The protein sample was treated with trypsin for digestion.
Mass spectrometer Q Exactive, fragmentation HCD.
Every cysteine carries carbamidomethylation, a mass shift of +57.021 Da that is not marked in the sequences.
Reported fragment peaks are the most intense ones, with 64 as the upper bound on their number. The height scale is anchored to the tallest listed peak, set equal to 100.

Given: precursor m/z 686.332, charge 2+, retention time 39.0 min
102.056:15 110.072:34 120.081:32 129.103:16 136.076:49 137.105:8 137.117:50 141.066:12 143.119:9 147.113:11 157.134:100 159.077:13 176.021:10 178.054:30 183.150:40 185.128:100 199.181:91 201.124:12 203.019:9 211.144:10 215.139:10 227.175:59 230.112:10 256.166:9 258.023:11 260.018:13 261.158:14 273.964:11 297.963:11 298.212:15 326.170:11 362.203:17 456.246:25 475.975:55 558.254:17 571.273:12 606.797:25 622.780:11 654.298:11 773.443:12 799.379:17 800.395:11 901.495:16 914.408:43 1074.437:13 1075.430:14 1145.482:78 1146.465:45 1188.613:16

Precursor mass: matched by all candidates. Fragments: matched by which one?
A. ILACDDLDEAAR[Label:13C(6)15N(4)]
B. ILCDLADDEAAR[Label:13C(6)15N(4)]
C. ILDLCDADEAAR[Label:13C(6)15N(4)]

Option A. b and y ions matched: 10 for A, 6 for B and 6 for C.

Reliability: fairly confident
Ion assignments: [(102.056, "imm(E)"), (185.128, "y1"), (199.181, "a2"), (227.175, "b2"), (256.166, "y2"), (298.212, "b3"), (456.246, "y4"), (571.273, "y5"), (799.379, "y7"), (914.408, "y8"), (1074.437, "y9"), (1145.482, "y10")]